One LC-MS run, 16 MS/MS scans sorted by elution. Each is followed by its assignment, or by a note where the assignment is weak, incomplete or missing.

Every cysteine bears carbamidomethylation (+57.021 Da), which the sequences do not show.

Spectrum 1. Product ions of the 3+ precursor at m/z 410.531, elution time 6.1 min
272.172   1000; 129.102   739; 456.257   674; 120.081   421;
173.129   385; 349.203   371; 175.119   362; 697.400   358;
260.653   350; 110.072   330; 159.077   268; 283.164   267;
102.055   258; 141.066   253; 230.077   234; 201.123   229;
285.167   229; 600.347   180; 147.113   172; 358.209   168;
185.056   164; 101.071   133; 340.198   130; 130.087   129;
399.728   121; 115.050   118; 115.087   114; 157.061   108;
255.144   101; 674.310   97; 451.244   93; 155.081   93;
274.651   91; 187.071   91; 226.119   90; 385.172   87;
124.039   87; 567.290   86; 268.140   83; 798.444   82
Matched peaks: 101.071 a2 | 102.055 E immonium | 175.119 y1 | 255.144 y2-NH3 | 272.172 y2 | 456.257 y4
Putative peptide: AGSDVASEGPSPR
Assignment confidence: 90%
PTMs: none | Share of listed intensity explained: 27% | Bonds covered: 3 of 12 | From protein: Transmembrane protein 229A (Tmem229a, B9EJI9)

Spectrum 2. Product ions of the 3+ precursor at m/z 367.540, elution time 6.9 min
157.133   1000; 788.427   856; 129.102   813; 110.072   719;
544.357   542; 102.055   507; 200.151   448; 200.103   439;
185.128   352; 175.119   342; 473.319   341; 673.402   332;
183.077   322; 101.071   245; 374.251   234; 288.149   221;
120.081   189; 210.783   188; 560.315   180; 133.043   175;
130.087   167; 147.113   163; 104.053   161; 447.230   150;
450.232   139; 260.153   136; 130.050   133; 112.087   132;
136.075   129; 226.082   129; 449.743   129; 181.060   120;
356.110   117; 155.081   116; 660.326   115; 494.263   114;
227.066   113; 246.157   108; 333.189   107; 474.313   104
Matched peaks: 101.071 Q immonium | 102.055 E immonium | 112.087 R-NH3 immonium | 129.102 y1-H2O | 130.087 y1-NH3 | 147.113 y1 | 157.133 a2 | 185.128 b2 | 374.251 y3 | 449.743 y8-H2O²⁺ | 450.232 y8-NH3²⁺ | 473.319 y4 | 494.263 y9²⁺ | 544.357 y5 | 673.402 y6 | 788.427 y7
Putative peptide: LAQDEAVRAK
Assignment confidence: 99%
PTMs: none | Share of listed intensity explained: 55% | Bonds covered: 8 of 9 | From protein: Testis-specific serine kinase substrate (Tsks, O54887)

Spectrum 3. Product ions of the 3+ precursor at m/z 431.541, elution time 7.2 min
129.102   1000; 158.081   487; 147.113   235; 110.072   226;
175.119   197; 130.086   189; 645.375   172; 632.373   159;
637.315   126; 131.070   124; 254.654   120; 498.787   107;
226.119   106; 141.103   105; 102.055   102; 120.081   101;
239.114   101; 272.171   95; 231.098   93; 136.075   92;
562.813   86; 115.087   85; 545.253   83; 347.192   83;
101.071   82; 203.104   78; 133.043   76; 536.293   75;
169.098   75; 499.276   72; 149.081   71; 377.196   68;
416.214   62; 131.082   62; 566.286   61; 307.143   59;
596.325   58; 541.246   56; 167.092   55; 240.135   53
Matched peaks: 102.055 E immonium | 110.072 H immonium | 120.081 F immonium | 129.102 y1-H2O | 130.086 y1-NH3 | 133.043 C(cam) immonium | 147.113 y1 | 307.143 y2 | 536.293 b4 | 541.246 y4
Putative peptide: LREHSESFCK
Assignment confidence: 90%
PTMs: only the fixed ones | Share of listed intensity explained: 40% | Bonds covered: 4 of 9 | From protein: Serine/threonine-protein kinase MRCK beta (Cdc42bpb, Q7TT50)

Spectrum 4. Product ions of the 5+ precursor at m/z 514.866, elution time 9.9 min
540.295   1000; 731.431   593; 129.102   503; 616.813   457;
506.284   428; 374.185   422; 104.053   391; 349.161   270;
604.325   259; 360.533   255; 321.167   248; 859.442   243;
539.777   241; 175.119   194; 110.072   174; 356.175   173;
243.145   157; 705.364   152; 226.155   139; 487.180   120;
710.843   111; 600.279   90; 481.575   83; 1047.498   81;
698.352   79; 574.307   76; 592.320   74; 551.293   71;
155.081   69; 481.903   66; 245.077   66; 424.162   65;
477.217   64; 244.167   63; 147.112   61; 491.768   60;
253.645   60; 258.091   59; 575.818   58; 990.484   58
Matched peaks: 104.053 M immonium | 110.072 H immonium | 155.081 PG internal | 175.119 y1 | 226.155 PK internal | 243.145 b3 | 253.645 y4²⁺ | 349.161 PGGH internal | 356.175 b4-H2O | 360.533 y10³⁺ | 374.185 b4 | 491.768 y9²⁺ | 506.284 y4 | 539.777 b13²⁺ | 540.295 y10²⁺ | 574.307 PGGHPK internal | 575.818 y11²⁺ | 604.325 y12²⁺ | 616.813 b15²⁺ | 698.352 y14²⁺ | 710.843 b17²⁺ | 731.431 y6
Putative peptide: GGKMPGGPKPGGGPGMGAPGGHPKPPHR
Assignment confidence: 90%
PTMs: none | Share of listed intensity explained: 72% | Bonds covered: 12 of 27 | From protein: Splicing factor, proline- and glutamine-rich (Sfpq, Q8VIJ6)

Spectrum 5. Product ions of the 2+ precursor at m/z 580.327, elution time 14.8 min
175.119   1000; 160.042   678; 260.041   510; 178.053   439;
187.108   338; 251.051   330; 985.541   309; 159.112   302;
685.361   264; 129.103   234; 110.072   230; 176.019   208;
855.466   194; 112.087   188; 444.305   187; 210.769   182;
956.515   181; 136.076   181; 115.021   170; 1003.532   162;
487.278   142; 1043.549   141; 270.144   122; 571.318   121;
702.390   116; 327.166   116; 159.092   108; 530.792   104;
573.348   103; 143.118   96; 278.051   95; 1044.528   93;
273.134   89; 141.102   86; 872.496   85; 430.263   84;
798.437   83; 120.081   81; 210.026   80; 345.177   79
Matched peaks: 112.087 R-NH3 immonium | 159.112 a2 | 175.119 y1 | 187.108 b2 | 270.144 b3-H2O | 327.166 b4-H2O | 345.177 b4 | 444.305 y3 | 487.278 y8²⁺ | 530.792 y9²⁺ | 571.318 p-H2O²⁺ | 573.348 y4 | 685.361 y5-NH3 | 702.390 y5 | 855.466 y7-NH3 | 872.496 y7 | 956.515 y8-NH3 | 985.541 b9 | 1043.549 y9-NH3
Putative peptide: VSTGLEELRR
Assignment confidence: 99%
PTMs: none | Share of listed intensity explained: 49% | Bonds covered: 8 of 9 | From protein: Testis-specific serine kinase substrate (Tsks, O54887)

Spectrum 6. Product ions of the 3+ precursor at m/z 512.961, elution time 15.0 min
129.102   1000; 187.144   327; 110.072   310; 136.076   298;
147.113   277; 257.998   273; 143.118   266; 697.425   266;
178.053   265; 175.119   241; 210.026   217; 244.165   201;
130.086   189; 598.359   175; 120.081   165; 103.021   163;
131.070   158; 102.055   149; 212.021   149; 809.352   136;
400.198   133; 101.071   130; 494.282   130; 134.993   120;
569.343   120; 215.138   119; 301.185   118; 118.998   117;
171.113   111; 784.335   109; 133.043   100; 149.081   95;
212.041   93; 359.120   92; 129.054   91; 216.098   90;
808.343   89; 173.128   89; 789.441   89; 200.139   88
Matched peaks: 101.071 Q immonium | 102.055 E immonium | 129.102 y1-H2O | 130.086 y1-NH3 | 136.076 Y immonium | 147.113 y1 | 789.441 y7
Putative peptide: KYSQIKDATILEK
Assignment confidence: 60%

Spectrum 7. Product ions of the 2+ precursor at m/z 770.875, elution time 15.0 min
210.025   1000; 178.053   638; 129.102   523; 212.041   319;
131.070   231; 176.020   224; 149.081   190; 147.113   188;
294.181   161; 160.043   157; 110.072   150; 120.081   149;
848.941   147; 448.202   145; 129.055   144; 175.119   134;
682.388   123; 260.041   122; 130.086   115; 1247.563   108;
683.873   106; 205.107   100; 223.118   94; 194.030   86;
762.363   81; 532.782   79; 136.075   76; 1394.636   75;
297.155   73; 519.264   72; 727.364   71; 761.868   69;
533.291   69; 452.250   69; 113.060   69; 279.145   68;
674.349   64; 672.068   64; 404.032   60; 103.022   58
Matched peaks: 120.081 F immonium | 129.102 y1-H2O | 130.086 y1-NH3 | 147.113 y1 | 294.181 y2 | 452.250 y4 | 727.364 y13²⁺ | 761.868 p-H2O²⁺ | 762.363 p-NH3²⁺ | 1247.563 b12 | 1394.636 b13
Putative peptide: SPGETFRGEQSAFK
Assignment confidence: 90%
PTMs: none | Share of listed intensity explained: 25% | Bonds covered: 4 of 13 | From protein: Trafficking protein particle complex subunit 14 (Trappc14, Q3UTZ3)

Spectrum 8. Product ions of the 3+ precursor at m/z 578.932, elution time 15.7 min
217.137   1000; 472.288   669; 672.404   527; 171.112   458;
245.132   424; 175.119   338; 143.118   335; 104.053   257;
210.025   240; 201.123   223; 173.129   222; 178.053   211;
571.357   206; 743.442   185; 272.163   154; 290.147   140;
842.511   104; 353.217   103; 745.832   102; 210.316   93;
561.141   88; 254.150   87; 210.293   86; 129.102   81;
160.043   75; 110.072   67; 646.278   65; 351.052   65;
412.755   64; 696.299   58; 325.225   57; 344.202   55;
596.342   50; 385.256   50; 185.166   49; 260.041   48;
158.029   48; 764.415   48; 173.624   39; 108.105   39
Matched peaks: 104.053 M immonium | 175.119 y1 | 217.137 a2 | 245.132 b2 | 290.147 y2 | 344.202 b3 | 696.299 y11²⁺ | 745.832 y12²⁺
Putative peptide: MLVTPENEDRMEDR
Assignment confidence: 90%
PTMs: none | Share of listed intensity explained: 33% | Bonds covered: 4 of 13 | From protein: Testis-specific serine/threonine-protein kinase 2 (Tssk2, O54863)

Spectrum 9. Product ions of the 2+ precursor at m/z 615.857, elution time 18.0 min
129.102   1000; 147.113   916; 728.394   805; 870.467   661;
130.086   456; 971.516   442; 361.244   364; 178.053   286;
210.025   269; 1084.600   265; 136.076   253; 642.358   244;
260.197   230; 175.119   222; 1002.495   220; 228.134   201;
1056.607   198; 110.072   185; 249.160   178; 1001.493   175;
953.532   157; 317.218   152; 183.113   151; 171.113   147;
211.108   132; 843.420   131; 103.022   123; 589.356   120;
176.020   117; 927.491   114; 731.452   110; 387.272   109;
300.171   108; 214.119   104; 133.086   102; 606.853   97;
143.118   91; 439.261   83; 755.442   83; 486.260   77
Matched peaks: 129.102 y1-H2O | 130.086 y1-NH3 | 143.118 a2 | 147.113 y1 | 171.113 b2 | 260.197 y2 | 361.244 y3 | 486.260 b9²⁺ | 589.356 y5 | 606.853 p-H2O²⁺ | 642.358 b6 | 755.442 b7 | 870.467 b8 | 971.516 b9 | 1056.607 a10 | 1084.600 b10
Putative peptide: VALRSDLDTLK
Assignment confidence: 99%
PTMs: none | Share of listed intensity explained: 55% | Bonds covered: 6 of 10 | From protein: Triokinase/FMN cyclase (Tkfc, Q8VC30)
Another precursor seems to contribute: LNGTDPEDVIR/2 at m/z 614.81, with 175.119 y1 | 228.134 b2 | 387.272 y3 | 728.394 y6 | 843.420 y7 | 1001.493 y9

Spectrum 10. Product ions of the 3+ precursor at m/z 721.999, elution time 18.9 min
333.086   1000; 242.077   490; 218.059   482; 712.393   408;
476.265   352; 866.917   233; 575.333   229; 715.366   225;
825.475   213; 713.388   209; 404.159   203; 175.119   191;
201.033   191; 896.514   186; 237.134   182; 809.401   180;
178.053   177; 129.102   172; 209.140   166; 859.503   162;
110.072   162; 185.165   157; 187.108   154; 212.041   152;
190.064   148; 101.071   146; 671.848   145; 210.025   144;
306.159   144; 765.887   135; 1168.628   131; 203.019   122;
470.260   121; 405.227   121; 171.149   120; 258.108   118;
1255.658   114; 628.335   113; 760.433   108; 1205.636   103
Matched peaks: 110.072 H immonium | 175.119 y1 | 190.064 a2 | 209.140 HV-CO internal | 218.059 b2 | 237.134 HV internal | 306.159 y2 | 333.086 b3 | 405.227 y3 | 476.265 y4 | 575.333 y5 | 628.335 y12²⁺ | 671.848 y13²⁺ | 712.393 y6 | 715.366 y14²⁺ | 765.887 y15²⁺ | 809.401 y16²⁺ | 825.475 y7 | 866.917 y17²⁺ | 896.514 y8 | 1168.628 y11 | 1255.658 y12
Putative peptide: GCDVDSTSSSGNTALHVAVMR
Assignment confidence: 99%
PTMs: only the fixed ones | Share of listed intensity explained: 63% | Bonds covered: 17 of 20 | From protein: 85/88 kDa calcium-independent phospholipase A2 (Pla2g6, P97819)

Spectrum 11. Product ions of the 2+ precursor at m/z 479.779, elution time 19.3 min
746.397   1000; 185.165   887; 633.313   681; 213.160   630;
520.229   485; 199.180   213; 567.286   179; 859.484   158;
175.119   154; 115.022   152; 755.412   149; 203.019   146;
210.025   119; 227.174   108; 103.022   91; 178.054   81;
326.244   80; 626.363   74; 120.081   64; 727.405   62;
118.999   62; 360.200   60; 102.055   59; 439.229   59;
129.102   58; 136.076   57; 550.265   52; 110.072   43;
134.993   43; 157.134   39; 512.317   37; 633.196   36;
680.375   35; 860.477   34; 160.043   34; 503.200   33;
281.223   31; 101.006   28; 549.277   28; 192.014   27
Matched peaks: 175.119 y1 | 185.165 a2 | 199.180 LL-CO internal | 213.160 b2 | 227.174 LL internal | 326.244 b3 | 360.200 y3 | 503.200 y4-NH3 | 520.229 y4 | 633.313 y5 | 746.397 y6 | 859.484 y7
Putative peptide: VLLLCNAR
Assignment confidence: 99%
PTMs: only the fixed ones | Share of listed intensity explained: 70% | Bonds covered: 6 of 7 | From protein: 85/88 kDa calcium-independent phospholipase A2 (Pla2g6, P97819)

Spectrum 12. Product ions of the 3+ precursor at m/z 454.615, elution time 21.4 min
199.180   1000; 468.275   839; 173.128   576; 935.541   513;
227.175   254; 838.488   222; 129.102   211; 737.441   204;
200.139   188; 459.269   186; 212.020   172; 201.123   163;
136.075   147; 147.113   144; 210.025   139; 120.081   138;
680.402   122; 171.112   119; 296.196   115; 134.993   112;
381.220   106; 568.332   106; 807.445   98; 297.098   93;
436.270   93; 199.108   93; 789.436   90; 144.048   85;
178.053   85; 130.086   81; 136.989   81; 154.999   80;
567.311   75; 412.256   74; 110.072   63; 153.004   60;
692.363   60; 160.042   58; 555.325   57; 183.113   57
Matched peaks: 110.072 H immonium | 129.102 y1-H2O | 130.086 y1-NH3 | 147.113 y1 | 171.112 PT-CO internal | 173.128 LS-CO internal | 183.113 LS-H2O internal | 199.108 PT internal | 199.180 a2 | 201.123 LS internal | 227.175 b2 | 296.196 b3-H2O | 381.220 y3 | 459.269 y8-H2O²⁺ | 468.275 y8²⁺ | 555.325 PTSLR internal | 568.332 y10²⁺ | 737.441 y6 | 838.488 y7 | 935.541 y8
Putative peptide: LLSLPTSLRPHK
Assignment confidence: 99%
PTMs: none | Share of listed intensity explained: 71% | Bonds covered: 6 of 11 | From protein: Trafficking protein particle complex subunit 9 (Trappc9, Q3U0M1)

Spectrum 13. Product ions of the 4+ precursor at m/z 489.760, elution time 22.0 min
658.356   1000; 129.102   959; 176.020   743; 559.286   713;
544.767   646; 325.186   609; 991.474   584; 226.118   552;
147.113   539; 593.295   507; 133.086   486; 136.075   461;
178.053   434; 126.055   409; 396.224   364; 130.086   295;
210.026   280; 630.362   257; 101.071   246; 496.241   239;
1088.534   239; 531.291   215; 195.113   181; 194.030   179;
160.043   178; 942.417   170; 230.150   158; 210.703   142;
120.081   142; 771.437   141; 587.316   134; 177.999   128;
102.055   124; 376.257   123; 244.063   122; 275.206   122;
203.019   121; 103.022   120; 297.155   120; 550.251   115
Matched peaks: 101.071 Q immonium | 102.055 E immonium | 129.102 y1-H2O | 130.086 y1-NH3 | 136.075 Y immonium | 147.113 y1 | 195.113 PP internal | 226.118 PQ internal | 230.150 TK internal | 275.206 y2 | 297.155 b3 | 325.186 PQV internal | 376.257 y3 | 396.224 b4 | 496.241 y8²⁺ | 531.291 a5 | 544.767 y9²⁺ | 550.251 PPPEE internal | 559.286 b5 | 587.316 PQVYV internal | 593.295 y10²⁺ | 630.362 a6 | 658.356 b6 | 771.437 b7 | 991.474 y8 | 1088.534 y9
Putative peptide: APQVYVLPPPEEEMTKK
Assignment confidence: 99%
PTMs: none | Share of listed intensity explained: 73% | Bonds covered: 10 of 16

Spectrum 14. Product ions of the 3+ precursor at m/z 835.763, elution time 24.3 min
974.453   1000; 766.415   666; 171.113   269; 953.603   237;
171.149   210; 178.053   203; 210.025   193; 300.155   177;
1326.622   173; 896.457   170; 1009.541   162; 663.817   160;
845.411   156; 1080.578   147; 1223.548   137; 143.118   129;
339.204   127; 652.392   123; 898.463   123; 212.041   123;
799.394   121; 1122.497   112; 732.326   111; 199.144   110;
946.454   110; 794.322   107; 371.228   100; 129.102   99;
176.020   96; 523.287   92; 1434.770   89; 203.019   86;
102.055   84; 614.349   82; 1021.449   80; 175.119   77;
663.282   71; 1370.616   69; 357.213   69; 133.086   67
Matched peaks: 102.055 E immonium | 143.118 GL-CO internal | 171.113 GL internal | 175.119 y1 | 523.287 PPSGLA internal | 652.392 y6 | 732.326 b7 | 766.415 y15²⁺ | 845.411 b8 | 896.457 y8 | 946.454 a9 | 974.453 b9 | 1009.541 y9 | 1080.578 y10 | 1434.770 y14
Putative peptide: RQESGSSLEPPSGLALEDGAHVLR
Assignment confidence: 90%
PTMs: none | Share of listed intensity explained: 52% | Bonds covered: 9 of 23 | From protein: Trafficking protein particle complex subunit 10 (Trappc10, Q3TLI0)

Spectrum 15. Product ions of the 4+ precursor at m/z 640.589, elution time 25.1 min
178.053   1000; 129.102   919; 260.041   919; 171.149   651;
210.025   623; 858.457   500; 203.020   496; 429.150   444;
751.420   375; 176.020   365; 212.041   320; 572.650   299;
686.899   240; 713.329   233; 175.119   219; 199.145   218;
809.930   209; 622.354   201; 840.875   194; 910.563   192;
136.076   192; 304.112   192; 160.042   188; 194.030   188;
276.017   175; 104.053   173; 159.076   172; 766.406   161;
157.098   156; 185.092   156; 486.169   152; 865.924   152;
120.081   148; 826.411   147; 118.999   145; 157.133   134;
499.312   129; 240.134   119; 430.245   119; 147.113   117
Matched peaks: 104.053 M immonium | 129.102 y1-H2O | 136.076 Y immonium | 147.113 y1 | 430.245 y3 | 713.329 b8-H2O | 809.930 y14²⁺ | 826.411 b9-H2O | 858.457 y15²⁺ | 910.563 y7
Putative peptide: LGMTGSPSLPSAVACGYPVRKPWK
Assignment confidence: 90%
PTMs: only the fixed ones | Share of listed intensity explained: 24% | Bonds covered: 5 of 23 | From protein: Predicted gene, 56924 (Gm56924, A0A8V5KY98)

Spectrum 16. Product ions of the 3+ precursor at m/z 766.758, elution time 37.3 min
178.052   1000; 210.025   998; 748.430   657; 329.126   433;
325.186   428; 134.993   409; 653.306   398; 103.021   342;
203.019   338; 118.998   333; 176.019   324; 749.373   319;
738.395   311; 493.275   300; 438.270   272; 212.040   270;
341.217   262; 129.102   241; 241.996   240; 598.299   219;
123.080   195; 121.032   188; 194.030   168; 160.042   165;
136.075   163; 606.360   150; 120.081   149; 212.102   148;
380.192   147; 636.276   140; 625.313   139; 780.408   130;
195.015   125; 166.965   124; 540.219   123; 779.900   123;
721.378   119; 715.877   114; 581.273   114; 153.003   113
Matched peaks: 120.081 F immonium | 715.877 y14²⁺ | 748.430 b14-H2O²⁺ | 779.900 y15²⁺ | 780.408 y15²⁺+i
Putative peptide: SLIAELLQFSPSARPSAGQVAR
Assignment confidence: 60%

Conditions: The origin of the sample is Mus musculus. The study asks what the late chromatoid body does in elongating mouse spermatids, by identifying proteins that interact with its marker kinase TSSK2. TSSK2 complexes were immunoprecipitated from adult mouse testis lysate in two replicates and compared with a control mouse IgG immunoprecipitation by LC-MS/MS. Experimental condition: strain: C57BL/6; material: testis lysate; treatment: anti-TSSK2 immunoprecipitation; extract: co-immunoprecipitation on Protein G beads. Enzymatic digestion was performed using trypsin. Data were collected with HCD fragmentation on Q Exactive HF.